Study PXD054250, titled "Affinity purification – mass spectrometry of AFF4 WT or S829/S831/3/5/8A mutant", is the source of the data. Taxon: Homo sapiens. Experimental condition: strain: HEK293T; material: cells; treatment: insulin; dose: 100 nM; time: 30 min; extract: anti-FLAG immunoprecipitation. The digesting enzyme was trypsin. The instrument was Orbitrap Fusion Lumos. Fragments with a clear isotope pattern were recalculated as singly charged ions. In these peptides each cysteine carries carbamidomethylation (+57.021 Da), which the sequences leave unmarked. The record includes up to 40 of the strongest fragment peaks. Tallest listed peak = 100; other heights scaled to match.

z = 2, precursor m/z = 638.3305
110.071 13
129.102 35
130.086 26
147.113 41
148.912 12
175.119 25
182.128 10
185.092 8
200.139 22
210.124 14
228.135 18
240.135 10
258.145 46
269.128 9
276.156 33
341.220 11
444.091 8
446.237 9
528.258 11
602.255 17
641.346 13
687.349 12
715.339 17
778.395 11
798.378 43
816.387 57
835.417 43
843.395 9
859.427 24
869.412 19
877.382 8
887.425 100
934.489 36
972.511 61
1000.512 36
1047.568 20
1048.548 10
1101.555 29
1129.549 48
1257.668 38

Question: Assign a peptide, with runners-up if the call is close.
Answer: DRDSQITAIEK (prob. 0.99)

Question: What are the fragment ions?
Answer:
y1-H2O	129.102
y1-NH3	130.086
y1	147.113
y2-H2O	258.145
y2	276.156
b5	602.255
a6	687.349
b6	715.339
b7-H2O	798.378
b7	816.387
a8	859.427
b8-H2O	869.412
b8	887.425
a9	972.511
b9	1000.512
a10	1101.555
b10	1129.549

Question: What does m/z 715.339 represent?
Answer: m/z: 715.339 | Ion: b6 | Description: the first 6 residues (DRDSQI), charge 1+

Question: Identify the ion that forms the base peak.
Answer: You are looking at b8 at m/z 887.425, which corresponds to the first 8 residues (DRDSQITA), charge 1+.